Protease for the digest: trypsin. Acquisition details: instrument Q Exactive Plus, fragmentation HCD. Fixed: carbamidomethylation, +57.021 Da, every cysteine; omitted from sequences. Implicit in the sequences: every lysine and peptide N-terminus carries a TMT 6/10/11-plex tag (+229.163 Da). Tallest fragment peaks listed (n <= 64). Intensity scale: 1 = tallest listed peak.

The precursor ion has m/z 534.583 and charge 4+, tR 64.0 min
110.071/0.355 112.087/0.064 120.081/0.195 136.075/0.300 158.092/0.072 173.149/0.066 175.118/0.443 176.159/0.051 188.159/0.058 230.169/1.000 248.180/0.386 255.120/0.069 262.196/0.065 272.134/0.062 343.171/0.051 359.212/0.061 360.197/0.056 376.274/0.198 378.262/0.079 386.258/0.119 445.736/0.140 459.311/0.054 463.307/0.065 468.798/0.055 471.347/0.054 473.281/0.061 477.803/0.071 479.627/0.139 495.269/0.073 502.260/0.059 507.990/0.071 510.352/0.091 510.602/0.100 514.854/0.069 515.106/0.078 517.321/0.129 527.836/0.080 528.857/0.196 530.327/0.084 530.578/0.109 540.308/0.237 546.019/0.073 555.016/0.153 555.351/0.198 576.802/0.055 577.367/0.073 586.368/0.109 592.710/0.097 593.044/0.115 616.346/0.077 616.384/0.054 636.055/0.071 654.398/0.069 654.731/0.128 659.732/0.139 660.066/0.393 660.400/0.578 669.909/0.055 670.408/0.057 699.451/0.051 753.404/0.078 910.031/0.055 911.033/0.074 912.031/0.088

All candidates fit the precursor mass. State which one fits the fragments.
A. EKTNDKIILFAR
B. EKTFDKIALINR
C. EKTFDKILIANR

C, namely EKTFDKILIANR.

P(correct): 99%
Peaks accounted for:
y1 +R: 175.118
y3 +AN: 360.197
y4 +I: 473.281
y5 +L: 586.368
y6 +I: 699.451
y7(2+) +K: 528.857
y11(3+): 593.044
b1 +E: 359.212
b5(2+): 540.308
b6(3+) +K: 479.627
b7(3+) +I: 517.321
b8(3+) +L: 555.016
b9(3+) +I: 592.710
b10(3+) +A: 616.384
b11(3+) +N: 654.398
y1-NH3: 158.092
y2-NH3: 272.134
y3-NH3: 343.171
y8-H2O(2+): 577.367
precursor-NH3(4+): 530.327
imm R-NH3: 112.087
imm F: 120.081
intact tag: 230.169
precursor-NH3(4+)+i: 530.578
b8(3+)+i: 555.351
b11(3+)+i: 654.731